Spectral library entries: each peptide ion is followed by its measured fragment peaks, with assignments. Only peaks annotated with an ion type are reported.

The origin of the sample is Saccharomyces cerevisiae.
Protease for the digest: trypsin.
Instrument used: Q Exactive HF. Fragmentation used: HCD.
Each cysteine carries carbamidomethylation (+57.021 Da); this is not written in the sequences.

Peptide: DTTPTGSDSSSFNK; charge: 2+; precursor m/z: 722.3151
129.102 46 y1-18
130.086 19 y1-17
147.113 37 y1
189.087 50 a2
199.072 47 b2-18
217.082 100 b2
261.156 12 y2
300.119 37 b3-18
495.258 10 y4
563.754 59 y11^2+
605.273 18 y12-18^2+
642.270 12 b7-18
669.323 15 y6
871.381 10 y8
928.400 31 y9
1029.450 29 y10
1126.501 47 y11
Reliability: very high

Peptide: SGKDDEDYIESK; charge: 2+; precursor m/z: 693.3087
101.108 3 immonium K
102.055 7 immonium E
117.066 2 a2
129.102 100 y1-18
130.086 12 y1-17
136.076 9 immonium Y
145.061 2 b2
147.113 23 y1
216.134 9 y2-18
234.145 38 y2
255.146 2 b3-18
273.156 4 b3
345.177 16 y3-18
360.105 3 int DDE
363.187 14 y3
370.173 3 b4-18
388.180 10 b4
475.128 3 int DDED
476.272 6 y4
503.210 6 b5
523.166 2 int DEDY
612.767 3 y10-17^2+
621.280 12 y10^2+
632.253 3 b6
639.336 7 y5
649.791 6 y11^2+
684.305 7 precursor-18^2+
729.265 2 b7-18
747.280 6 b7
754.363 4 y6
883.407 5 y7
910.341 7 b8
998.430 7 y8
1023.426 4 b9
1113.458 17 y9
1152.470 3 b10
Reliability: very high

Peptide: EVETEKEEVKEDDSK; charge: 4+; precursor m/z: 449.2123
101.108 4 immonium K
102.055 42 a1
129.102 100 y1-18
130.086 13 y1-17
147.113 18 y1
201.123 18 a2
211.108 22 b2-18
216.135 14 y2-18
229.118 5 b2
234.145 98 y2
340.149 3 b3-18
349.171 8 y3
357.215 2 int EVK
361.171 10 y6^2+
402.867 5 y10^3+
410.706 13 y7^2+
464.197 6 y4
466.218 5 y8-18^2+
479.564 23 y12^3+
486.256 5 int KEEV
488.201 9 int KEDD
522.578 9 y13^3+
530.744 6 y9-18^2+
539.748 7 y9^2+
575.232 5 y5-18
593.242 24 y5
603.797 13 y10^2+
659.305 4 y11-18^2+
668.317 7 y11^2+
718.840 5 y12^2+
721.334 12 y6
820.396 2 y7
Reliability: very high

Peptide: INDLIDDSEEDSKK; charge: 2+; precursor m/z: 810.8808
129.102 38 y1-18
130.087 14 y1-17
147.113 29 y1
200.139 4 a2
211.108 6 b2-17
228.134 19 b2
314.098 5 int DSE-18
315.167 5 a3
326.135 7 b3-17
332.109 5 int DSE
342.203 4 int DLI
343.161 100 b3
362.240 14 y3
428.251 13 a4
439.220 5 b4-17
456.246 21 b4
477.267 7 y4
606.311 6 y5
697.321 4 y12^2+
754.341 5 y13^2+
822.384 12 y7
937.412 12 y8
1034.427 5 y9-18
1052.438 39 y9
1165.523 29 y10
1278.609 5 y11
1393.635 8 y12
Reliability: very high

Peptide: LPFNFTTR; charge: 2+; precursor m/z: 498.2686
120.081 36 immonium F
158.092 3 y1-17
175.119 18 y1
183.149 37 a2
211.144 46 b2
217.134 55 int PF-28
234.122 2 int FN-28
245.128 24 int PF
259.141 4 y2-17
262.119 7 int FN
276.167 5 y2
358.212 2 b3
359.170 10 int PFN
360.186 3 y3-17
377.214 15 y3
409.188 2 int FNF
432.722 2 y7-18^2+
433.209 7 y7-17^2+
441.727 59 y7^2+
489.756 2 precursor-17^2+
524.283 25 y4
621.299 8 y5-17
638.326 89 y5
768.366 6 y6-17
785.394 100 y6
882.448 36 y7
Reliability: very high

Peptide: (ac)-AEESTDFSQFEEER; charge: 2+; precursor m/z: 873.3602
101.071 31 immonium Q
102.055 74 immonium E
114.055 65 b1
120.081 57 immonium F
171.077 13 int ST-18
175.119 63 y1
189.087 11 int ST
199.072 16 int ES-18
216.098 15 int SQ
217.081 16 int ES
231.097 8 int EE-28
235.107 10 int FS
241.082 35 int EE-18
243.098 92 b2
259.092 69 int EE
304.161 46 y2
372.140 76 b3
441.158 20 b4-18
459.170 26 b4
542.204 17 b5-18
562.251 30 y4
657.236 13 b6-18
709.316 54 y5
820.350 8 y6-17
837.371 26 y6
924.405 100 y7
1071.475 72 y8
1186.501 50 y9
1287.549 43 y10
1374.580 36 y11
Reliability: very high